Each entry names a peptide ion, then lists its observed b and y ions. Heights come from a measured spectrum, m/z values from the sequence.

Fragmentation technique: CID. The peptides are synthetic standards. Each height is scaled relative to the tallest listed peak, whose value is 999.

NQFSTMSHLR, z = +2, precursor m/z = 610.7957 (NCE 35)
- [175.119, 20] [y1+]
- [243.109, 270] [b2+]
- [288.203, 80] [y2+]
- [372.695, 50] [y6++]
- [390.177, 260] [b3+]
- [416.211, 20] [y7++]
- [425.262, 120] [y3+]
- [467.198, 10] [b8++]
- [477.209, 80] [b4+]
- [489.745, 330] [y8++]
- [512.294, 280] [y4+]
- [523.740, 10] [b9++]
- [553.774, 120] [y9++]
- [578.257, 80] [b5+]
- [643.334, 200] [y5+]
- [709.297, 20] [b6+]
- [744.382, 300] [y6+]
- [796.329, 30] [b7+]
- [831.414, 769] [y7+]
- [933.388, 50] [b8+]
- [978.483, 999] [y8+]
- [1046.472, 80] [b9+]

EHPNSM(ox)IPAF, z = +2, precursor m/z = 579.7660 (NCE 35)
- [166.086, 60] [y1+]
- [237.123, 50] [y2+]
- [267.109, 40] [b2+]
- [283.122, 20] [b5++]
- [334.176, 699] [y3+]
- [356.640, 20] [b6++]
- [364.162, 20] [b3+]
- [413.182, 60] [b7++]
- [447.260, 140] [y4+]
- [461.708, 120] [b8++]
- [478.204, 20] [b4+]
- [497.227, 769] [b9++]
- [515.245, 80] [y9++]
- [565.237, 150] [b5+]
- [594.296, 20] [y5+]
- [681.328, 30] [y6+]
- [712.272, 110] [b6+]
- [795.371, 20] [y7+]
- [825.356, 999] [b7+]
- [892.423, 70] [y8+]
- [922.409, 20] [b8+]
- [993.446, 130] [b9+]
- [1029.482, 10] [y9+]

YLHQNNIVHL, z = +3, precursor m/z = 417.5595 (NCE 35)
- [132.102, 30] [y1+]
- [241.160, 20] [y4++]
- [269.161, 80] [y2+]
- [271.640, 20] [b4++]
- [277.155, 40] [b2+]
- [298.182, 30] [y5++]
- [328.661, 70] [b5++]
- [355.203, 30] [y6++]
- [368.229, 999] [y3+]
- [385.683, 350] [b6++]
- [442.225, 260] [b7++]
- [481.313, 270] [y4+]
- [487.762, 150] [y8++]
- [542.272, 10] [b4+]
- [544.304, 140] [y9++]
- [560.288, 200] [b9++]
- [595.356, 50] [y5+]
- [656.315, 30] [b5+]
- [770.358, 110] [b6+]